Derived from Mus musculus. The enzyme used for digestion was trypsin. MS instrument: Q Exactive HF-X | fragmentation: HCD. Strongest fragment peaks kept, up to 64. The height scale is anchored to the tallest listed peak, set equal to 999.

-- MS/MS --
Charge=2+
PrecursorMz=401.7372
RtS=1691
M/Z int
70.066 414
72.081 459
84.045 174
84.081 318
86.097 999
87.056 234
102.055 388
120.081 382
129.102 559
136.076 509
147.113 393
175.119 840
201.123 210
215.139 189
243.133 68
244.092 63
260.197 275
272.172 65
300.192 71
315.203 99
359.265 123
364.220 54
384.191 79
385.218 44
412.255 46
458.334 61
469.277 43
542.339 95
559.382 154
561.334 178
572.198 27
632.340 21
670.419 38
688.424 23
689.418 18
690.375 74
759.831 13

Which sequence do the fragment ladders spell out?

Taking the precursor at m/z 401.7372 with its charge of 2+, we get a neutral mass of 801.460 Da.

Here is the y series, read from the C-terminus and starting from water plus a proton (19.018):
y1 147.113: +128.095 = K
y2 260.197: +113.084 = L/I
y3 359.265: +99.068 = V
y4 458.334: +99.069 = V
y5 559.382: +101.048 = T
y6 688.424: +129.042 = E
Last y ion to whole peptide (MH+): 114.04 = tentatively N, or G + G

These singly charged ions give only part of the sequence: [gap 114.04]ETVVLK. Leu and Ile weigh the same, so both are written L.

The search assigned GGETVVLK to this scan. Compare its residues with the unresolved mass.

114.04 Da is GG, whose residues add up to 114.043.
Calculated mass 801.460 Da; observed 801.460 Da.

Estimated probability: 0.99
Matched peaks: y1 147.113, y2 260.197, y3 359.265, y4 458.334, y5 559.382, y6 688.424, b3 244.092, y1-H2O 129.102, y6-H2O 670.419, y7-H2O 2+ 364.220, a2 87.056, TVV internal 300.192, immonium V 72.081, immonium E-H2O 84.045, immonium K-NH3 84.081, immonium L/I 86.097, immonium E 102.055